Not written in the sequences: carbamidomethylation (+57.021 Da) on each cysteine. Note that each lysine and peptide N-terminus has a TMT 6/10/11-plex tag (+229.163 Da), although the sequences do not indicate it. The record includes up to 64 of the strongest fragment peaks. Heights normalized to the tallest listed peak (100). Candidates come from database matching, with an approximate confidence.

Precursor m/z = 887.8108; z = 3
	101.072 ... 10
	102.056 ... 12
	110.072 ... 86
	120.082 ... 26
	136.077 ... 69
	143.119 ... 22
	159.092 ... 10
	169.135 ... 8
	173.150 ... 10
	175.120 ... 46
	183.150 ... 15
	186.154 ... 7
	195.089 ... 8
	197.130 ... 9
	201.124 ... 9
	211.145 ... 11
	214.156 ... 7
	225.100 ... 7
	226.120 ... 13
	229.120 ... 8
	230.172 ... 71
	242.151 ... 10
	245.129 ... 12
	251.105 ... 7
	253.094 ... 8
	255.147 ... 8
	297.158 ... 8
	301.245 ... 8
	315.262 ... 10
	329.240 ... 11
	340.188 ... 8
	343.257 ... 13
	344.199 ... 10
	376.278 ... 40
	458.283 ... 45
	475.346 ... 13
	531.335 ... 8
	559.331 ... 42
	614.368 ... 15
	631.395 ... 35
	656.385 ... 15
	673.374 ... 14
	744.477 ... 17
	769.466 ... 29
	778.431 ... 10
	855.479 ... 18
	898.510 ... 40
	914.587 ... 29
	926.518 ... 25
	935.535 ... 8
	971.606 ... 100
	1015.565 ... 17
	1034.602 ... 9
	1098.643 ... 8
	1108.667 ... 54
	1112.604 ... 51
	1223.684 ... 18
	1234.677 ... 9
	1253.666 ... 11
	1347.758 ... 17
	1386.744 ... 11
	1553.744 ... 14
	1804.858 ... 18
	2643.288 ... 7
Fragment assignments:
- y1 +R, 175.120
- y5, 631.395
- y6 +L, 744.477
- y8 +GI, 914.587
- y9 +G, 971.606
- y10 +H, 1108.667
- y11 +N[Deamidated], 1223.684
- y12 +Y, 1386.744
- b1 +I, 343.257
- b2 +D, 458.283
- b3 +T, 559.331
- b4 +P, 656.385
- b5 +I, 769.466
- b6 +E, 898.510
- b8 +VD, 1112.604
- b11 +YYN[Deamidated], 1553.744
- b14 +HGG, 1804.858
- y5-NH3, 614.368
- a1, 315.262
- a3, 531.335
- PI-CO internal, 183.150
- HG internal, 195.089
- EV-CO internal, 201.124
- PI internal, 211.145
- N[Deamidated]H-CO internal, 225.100
- EV internal, 229.120
- PF internal, 245.129
- N[Deamidated]H internal, 253.094
- PIE internal, 340.188
- PFV internal, 344.199
- imm. E, 102.056
- imm. H, 110.072
- imm. F, 120.082
- imm. Y, 136.077
- intact tag, 230.172
Proposed peptide: IDTPIEVDYYN[Deamidated]HGGILPFVLR
Confidence: secure
Competing matches: none found
Modifications: deamidation on N11
Elemental formula: C122[13C]4H190N27[15N]O35
Calculated mass: 2660.4053 Da
Cleavages seen: 16 of 20
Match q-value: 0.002
From protein: Aconitate hydratase (acnA, Q0K8F1)
Location: 876-896
Species: Cupriavidus necator

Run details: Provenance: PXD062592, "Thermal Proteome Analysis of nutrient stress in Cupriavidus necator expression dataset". Biological source: Cupriavidus necator H16. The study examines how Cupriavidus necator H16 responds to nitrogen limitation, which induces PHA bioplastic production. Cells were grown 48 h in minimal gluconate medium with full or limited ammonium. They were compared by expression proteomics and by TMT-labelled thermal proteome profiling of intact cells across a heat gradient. Sample details: strain: H16; material: cells. Digestion protease: trypsin. For these measurements the instrument was Q Exactive. The software merged each recognised isotope cluster into one peak at charge 1.